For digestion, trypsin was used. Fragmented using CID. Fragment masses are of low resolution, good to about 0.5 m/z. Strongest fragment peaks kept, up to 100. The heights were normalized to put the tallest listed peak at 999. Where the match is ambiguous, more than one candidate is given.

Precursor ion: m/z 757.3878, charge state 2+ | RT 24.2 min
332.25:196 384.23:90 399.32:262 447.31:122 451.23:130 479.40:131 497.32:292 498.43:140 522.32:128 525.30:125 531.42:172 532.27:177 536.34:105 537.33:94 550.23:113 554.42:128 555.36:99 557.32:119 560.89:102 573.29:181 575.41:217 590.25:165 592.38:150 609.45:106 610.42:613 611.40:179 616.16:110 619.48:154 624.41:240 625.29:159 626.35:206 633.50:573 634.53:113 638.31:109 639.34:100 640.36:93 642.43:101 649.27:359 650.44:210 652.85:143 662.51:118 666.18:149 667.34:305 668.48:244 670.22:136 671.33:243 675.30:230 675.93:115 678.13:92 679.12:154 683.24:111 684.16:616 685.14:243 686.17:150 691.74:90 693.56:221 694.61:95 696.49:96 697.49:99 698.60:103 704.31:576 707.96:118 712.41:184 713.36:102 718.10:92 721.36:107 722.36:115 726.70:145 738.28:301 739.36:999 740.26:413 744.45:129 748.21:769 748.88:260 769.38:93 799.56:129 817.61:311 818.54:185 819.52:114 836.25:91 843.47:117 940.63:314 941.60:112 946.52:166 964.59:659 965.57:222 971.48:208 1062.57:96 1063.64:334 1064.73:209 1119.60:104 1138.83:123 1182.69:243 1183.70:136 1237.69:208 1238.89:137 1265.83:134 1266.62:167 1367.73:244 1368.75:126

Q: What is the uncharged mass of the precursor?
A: 1512.761 Da = 2 × (m/z − 1.00728).

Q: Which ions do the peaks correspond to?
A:
mz,ion
332.25,y3 +GKK
447.31,y4 +D
575.41,y5 +K
704.31,y6 +E
817.61,y7 +L
964.59,y8 +F
1063.64,y9 +V
1265.83,y11 +SD
633.50,y11^2
684.16,y12^2 +T
451.23,b4
550.23,b5 +V
1182.69,b10
1367.73,b12 +GK
532.27,b5-H2O
522.32,a5
748.21,precursor-H2O^2
818.54,y7+i
965.57,y8+i
1064.73,y9+i
1183.70,b10+i
1368.75,b12+i

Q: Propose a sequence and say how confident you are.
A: FTSDVFLEKDGKK
Conf.: highly likely

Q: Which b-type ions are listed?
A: b4, b5, b10 and b12.

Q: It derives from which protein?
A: HPr-like protein Crh (crh, O06976), residues 29 to 41.

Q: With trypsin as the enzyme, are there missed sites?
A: 2: after K9 and K12.